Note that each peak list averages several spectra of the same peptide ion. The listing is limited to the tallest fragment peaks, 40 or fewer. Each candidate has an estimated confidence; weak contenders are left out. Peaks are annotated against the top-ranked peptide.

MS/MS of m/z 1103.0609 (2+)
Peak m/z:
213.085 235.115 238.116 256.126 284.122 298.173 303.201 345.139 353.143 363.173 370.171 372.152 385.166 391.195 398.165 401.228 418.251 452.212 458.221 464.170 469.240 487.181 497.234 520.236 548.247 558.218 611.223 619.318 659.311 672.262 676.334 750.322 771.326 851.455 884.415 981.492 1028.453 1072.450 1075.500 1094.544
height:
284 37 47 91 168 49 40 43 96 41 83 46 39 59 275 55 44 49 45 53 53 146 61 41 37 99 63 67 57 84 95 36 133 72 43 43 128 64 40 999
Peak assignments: {"y3": 418.251, "y5": 676.334, "y15^2+": 851.455, "y3-NH3": 401.228, "y5-NH3": 659.311, "y9-NH3": 1075.500, "b3-NH3": 372.152, "b4-NH3": 487.181, "b5-NH3": 558.218, "b6-NH3": 672.262, "b7-NH3": 771.326, "b8-NH3": 884.415, "prec-NH3^2+": 1094.544, "int. PD": 213.085, "int. PDA": 284.122, "int. PDAN": 398.165, "int. PDANV": 497.234}
Best match: QYPDANVLLVTVTDEESRR
Assignment confidence: toss-up, 60%
Other contenders: other, toss-up, 40%

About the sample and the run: Species: Zea mays. Fragmentation type: CID.